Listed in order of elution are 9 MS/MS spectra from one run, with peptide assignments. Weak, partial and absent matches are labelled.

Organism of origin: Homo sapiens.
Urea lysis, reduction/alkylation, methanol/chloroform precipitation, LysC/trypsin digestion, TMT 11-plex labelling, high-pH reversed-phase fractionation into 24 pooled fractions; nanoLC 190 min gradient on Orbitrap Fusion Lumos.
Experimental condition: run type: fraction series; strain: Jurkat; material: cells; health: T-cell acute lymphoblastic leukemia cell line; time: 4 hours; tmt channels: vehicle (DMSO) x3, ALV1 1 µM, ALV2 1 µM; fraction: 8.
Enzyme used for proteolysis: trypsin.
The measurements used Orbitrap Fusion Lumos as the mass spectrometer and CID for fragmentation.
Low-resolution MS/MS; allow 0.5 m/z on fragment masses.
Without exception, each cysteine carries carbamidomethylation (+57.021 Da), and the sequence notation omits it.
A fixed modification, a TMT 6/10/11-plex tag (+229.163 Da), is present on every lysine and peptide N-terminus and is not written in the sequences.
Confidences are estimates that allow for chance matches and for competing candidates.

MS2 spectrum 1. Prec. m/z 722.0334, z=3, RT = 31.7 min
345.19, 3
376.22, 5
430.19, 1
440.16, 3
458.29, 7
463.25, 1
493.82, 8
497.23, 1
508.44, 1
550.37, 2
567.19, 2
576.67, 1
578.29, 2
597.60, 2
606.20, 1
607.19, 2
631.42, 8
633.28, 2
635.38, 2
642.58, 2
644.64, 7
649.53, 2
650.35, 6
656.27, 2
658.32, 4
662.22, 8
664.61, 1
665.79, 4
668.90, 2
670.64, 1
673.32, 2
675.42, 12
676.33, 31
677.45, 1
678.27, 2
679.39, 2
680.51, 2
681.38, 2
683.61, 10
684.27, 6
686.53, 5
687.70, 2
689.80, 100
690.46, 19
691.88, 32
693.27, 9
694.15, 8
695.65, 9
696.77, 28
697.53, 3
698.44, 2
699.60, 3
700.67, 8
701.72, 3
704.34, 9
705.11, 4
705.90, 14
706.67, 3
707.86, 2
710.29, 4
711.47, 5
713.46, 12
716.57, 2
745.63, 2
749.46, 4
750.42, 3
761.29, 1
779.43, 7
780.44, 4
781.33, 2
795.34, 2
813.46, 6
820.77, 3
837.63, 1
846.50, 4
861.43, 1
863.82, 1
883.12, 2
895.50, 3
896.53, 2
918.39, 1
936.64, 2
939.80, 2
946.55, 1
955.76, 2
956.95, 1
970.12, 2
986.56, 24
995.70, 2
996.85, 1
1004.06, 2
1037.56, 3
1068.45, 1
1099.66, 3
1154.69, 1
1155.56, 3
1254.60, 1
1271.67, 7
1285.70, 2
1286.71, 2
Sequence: no reliable match

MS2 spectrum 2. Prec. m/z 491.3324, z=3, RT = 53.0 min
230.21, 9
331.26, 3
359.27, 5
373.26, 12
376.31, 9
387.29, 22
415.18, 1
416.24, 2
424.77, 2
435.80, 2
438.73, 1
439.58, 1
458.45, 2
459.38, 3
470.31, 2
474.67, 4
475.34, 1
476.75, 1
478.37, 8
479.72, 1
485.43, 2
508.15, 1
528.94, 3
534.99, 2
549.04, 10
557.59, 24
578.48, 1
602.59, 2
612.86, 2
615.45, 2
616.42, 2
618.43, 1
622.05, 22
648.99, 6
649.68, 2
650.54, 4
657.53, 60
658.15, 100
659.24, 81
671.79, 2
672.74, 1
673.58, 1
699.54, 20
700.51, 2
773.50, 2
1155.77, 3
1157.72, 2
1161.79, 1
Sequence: EGKPLLK (leaning)
Fragment annotation:
mz,ion
557.59,y6++
387.29,b3++
699.54,y4
549.04,b6++
376.31,y1
359.27,b1
331.26,a1
528.94,y5++
485.43,precursor-H2O+++
435.80,b4++
700.51,y4 iso1

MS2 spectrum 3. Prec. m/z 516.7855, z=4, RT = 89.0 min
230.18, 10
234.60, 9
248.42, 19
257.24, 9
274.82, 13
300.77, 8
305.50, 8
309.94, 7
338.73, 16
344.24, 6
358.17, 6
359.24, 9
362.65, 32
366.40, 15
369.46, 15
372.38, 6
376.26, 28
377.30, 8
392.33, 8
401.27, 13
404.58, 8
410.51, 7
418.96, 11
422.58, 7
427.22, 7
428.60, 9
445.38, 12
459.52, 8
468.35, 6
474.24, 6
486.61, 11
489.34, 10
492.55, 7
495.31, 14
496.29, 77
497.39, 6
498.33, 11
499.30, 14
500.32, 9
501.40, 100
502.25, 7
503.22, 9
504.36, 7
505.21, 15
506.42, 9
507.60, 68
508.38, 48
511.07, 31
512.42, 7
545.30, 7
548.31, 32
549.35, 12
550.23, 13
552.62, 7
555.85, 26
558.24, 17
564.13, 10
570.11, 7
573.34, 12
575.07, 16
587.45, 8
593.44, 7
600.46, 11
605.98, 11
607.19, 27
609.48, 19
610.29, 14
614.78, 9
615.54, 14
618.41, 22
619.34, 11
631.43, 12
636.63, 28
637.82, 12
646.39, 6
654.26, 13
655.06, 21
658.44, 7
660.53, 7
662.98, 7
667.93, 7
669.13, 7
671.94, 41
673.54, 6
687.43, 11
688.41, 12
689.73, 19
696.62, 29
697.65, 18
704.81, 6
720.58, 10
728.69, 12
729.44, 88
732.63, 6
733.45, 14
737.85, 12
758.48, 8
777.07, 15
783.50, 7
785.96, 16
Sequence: no confident match

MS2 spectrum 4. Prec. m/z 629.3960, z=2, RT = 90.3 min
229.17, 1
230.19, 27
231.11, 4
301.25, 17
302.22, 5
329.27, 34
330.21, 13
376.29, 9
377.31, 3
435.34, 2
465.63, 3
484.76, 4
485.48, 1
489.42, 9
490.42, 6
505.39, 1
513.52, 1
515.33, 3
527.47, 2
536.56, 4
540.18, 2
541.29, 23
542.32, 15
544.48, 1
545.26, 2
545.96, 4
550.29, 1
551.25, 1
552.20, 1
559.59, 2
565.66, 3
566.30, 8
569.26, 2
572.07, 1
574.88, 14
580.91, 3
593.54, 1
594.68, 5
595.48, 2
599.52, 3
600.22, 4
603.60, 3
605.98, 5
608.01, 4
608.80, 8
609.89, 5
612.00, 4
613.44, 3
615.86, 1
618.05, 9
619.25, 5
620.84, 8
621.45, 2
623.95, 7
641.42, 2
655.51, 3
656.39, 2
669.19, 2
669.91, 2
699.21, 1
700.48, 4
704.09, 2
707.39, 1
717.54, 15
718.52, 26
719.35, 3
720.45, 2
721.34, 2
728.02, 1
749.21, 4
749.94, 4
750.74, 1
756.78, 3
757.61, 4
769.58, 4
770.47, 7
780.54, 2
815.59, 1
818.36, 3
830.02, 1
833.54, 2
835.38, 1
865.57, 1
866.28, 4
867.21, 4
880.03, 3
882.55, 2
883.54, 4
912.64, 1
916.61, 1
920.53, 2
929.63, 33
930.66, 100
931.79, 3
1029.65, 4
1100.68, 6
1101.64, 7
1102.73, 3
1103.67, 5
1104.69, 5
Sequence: VPDVELK (doubtful); alternatively VPDVEIK (doubtful)
The I/L forms fit the peaks equally well.
Fragment annotation under the best match:
mz,ion
329.27,b1
929.63,y6
541.29,b3
301.25,a1
717.54,y4
489.42,y2
376.29,y1
700.48,y4-NH3
769.58,b5
377.31,y1 iso1

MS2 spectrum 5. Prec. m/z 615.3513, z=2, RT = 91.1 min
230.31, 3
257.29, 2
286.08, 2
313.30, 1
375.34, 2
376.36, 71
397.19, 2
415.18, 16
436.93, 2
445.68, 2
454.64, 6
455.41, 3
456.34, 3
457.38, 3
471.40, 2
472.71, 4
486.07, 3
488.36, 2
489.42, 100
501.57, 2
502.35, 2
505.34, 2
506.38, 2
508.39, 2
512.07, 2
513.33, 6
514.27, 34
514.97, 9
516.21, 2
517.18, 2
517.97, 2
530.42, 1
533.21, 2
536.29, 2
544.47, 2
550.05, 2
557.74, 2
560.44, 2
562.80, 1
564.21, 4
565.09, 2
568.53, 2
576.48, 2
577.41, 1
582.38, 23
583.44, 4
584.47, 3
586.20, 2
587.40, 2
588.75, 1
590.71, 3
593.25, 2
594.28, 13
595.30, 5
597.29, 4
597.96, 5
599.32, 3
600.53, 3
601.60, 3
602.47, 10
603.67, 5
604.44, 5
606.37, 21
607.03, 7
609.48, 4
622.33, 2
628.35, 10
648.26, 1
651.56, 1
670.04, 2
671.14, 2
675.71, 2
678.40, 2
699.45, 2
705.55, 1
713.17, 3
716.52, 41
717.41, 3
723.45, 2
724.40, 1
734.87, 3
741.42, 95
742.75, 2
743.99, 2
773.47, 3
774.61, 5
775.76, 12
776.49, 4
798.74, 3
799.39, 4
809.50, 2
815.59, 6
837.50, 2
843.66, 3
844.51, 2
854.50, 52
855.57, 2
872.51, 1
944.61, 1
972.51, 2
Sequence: no reliable match

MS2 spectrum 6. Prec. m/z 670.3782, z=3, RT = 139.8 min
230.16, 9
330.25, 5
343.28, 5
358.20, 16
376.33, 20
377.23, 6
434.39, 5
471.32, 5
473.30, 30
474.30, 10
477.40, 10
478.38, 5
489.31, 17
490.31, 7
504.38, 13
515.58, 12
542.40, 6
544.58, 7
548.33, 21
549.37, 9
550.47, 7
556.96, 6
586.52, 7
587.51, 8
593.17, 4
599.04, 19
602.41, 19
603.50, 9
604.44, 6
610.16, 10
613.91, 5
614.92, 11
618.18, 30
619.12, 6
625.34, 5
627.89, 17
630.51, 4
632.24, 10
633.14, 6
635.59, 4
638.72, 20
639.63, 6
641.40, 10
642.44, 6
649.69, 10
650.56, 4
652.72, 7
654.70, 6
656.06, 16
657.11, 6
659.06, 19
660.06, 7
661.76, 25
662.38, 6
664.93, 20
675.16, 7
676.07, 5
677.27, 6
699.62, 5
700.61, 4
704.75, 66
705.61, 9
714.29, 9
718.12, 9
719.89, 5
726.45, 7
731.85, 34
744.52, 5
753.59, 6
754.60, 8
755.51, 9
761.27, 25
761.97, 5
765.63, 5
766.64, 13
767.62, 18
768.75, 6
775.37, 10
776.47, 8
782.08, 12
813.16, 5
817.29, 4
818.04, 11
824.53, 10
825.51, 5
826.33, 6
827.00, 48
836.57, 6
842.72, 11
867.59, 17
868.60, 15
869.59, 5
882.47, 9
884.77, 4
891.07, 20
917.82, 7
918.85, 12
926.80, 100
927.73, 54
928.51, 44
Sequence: unassigned

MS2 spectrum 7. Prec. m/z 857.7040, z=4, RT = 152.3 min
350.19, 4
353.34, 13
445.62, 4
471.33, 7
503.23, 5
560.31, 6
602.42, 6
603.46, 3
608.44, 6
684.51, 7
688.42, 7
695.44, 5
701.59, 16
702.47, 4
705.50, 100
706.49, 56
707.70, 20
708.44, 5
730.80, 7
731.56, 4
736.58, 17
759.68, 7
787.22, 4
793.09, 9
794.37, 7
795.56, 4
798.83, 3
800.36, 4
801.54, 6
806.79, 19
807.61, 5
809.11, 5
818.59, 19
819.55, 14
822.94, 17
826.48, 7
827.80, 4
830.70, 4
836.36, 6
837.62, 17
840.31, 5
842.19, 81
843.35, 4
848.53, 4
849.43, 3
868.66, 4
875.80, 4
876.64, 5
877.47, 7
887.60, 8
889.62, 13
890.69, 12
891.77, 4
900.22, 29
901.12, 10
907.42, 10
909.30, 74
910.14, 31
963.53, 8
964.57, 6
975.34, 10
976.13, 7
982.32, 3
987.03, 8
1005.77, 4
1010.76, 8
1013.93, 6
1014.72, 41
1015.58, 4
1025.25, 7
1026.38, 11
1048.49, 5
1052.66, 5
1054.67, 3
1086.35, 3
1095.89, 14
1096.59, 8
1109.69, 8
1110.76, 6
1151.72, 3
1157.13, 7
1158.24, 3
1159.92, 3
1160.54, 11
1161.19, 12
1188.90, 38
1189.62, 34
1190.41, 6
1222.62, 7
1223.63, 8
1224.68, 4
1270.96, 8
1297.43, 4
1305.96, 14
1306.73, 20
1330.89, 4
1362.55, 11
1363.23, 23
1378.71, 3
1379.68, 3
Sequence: not identified

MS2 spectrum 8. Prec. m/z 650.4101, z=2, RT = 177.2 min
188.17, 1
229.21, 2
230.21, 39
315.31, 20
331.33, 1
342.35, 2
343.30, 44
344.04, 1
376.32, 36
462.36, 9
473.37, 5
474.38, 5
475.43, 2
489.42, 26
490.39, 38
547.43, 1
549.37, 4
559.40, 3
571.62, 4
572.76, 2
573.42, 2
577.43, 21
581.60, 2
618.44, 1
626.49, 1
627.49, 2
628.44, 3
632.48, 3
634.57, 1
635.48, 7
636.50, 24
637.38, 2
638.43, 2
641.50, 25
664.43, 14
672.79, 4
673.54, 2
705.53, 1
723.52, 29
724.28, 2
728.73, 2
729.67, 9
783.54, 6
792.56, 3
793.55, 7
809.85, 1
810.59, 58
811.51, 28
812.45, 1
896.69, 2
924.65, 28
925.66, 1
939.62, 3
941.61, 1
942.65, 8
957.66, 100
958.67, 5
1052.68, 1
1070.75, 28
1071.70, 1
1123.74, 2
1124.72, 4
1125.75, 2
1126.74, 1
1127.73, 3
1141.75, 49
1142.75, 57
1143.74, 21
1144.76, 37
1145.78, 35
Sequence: LFSSFLK (fairly confident)
Fragment annotation:
mz,ion
957.66,y6
810.59,y5
343.30,b1
490.39,b2
376.32,y1
723.52,y4
924.65,b6
489.42,y2
641.50,precursor-H2O++
636.50,y3
577.43,b3
315.31,a1
664.43,b4
462.36,a2
783.54,a5
958.67,y6 iso1
473.37,b2-NH3
549.37,a3
559.40,b3-H2O
939.62,y6-H2O
792.56,y5-H2O
896.69,a6
637.38,y3 iso1
925.66,b6 iso1

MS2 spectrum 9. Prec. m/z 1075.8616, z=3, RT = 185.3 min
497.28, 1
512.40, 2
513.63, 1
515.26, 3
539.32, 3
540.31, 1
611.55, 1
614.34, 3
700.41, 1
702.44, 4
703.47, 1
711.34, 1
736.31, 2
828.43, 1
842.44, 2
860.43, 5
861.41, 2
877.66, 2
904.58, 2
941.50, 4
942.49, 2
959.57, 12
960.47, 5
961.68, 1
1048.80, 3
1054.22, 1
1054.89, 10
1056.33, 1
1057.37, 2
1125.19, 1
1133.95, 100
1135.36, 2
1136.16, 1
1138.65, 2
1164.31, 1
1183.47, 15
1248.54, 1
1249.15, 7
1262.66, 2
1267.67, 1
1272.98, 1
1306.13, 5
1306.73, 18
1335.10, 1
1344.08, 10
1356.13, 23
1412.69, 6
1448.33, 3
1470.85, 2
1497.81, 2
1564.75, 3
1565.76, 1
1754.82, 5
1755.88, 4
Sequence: unidentified